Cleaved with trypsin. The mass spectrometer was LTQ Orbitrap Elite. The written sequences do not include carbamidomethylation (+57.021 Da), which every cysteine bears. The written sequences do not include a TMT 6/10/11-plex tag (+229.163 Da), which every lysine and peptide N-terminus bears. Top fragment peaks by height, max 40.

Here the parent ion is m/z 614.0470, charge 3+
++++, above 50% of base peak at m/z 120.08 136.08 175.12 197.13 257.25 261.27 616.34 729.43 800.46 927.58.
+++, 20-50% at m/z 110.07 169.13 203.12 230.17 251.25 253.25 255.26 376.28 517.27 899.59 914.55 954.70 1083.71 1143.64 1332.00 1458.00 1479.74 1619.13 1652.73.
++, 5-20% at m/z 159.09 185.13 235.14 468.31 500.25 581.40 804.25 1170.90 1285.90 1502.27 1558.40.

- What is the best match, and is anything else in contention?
  1. RVIVTELALVVQDR, very strong, 99%

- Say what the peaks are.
  y7 = 800.46, y6 = 729.43, b6 = 927.58, y1 = 175.12, y5 = 616.34, a6 = 899.59, y4 = 517.27, cleaved tag = 230.17, y10 = 1143.64, b3-NH3 = 581.40, b2-NH3 = 468.31, y4-NH3 = 500.25

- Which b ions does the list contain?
  b6.

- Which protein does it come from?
  Rho GDP-dissociation inhibitor (MGAL_10B079793, A0A8B6HLV6), residues 56 to 69 (shared; other genes: 1).

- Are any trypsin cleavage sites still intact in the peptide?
  The count is 1, after R1.